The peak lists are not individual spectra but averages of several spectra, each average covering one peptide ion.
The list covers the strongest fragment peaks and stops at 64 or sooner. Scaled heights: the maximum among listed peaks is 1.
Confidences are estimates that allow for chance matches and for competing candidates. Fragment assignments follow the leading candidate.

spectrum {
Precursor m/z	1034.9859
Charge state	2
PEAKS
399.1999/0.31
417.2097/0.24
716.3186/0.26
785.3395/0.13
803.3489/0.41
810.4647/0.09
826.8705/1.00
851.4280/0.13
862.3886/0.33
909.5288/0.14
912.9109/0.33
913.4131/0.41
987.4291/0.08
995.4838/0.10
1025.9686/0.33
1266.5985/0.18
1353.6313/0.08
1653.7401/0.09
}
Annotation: 851.4280 y7; 995.4838 y9; 1266.5985 y12; 1353.6313 y13; 826.8705 y16++; 862.3886 y17++; 912.9109 y18++; 417.2097 b4; 716.3186 b7; 803.3489 b8; 987.4291 b10; 399.1999 b4-H2O; 785.3395 b8-H2O; 1025.9686 prec-H2O++; 913.4131 y18++ 13C
Proposed peptides:
1. LMTAPSDSPSSGSSGNWLFK 90%
Molecular formula: C90H137N23O31S
Intensity explained: 93%
Bond coverage: 8 of 19

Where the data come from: The specimen is from Zea mays. Spectra were acquired by CID fragmentation.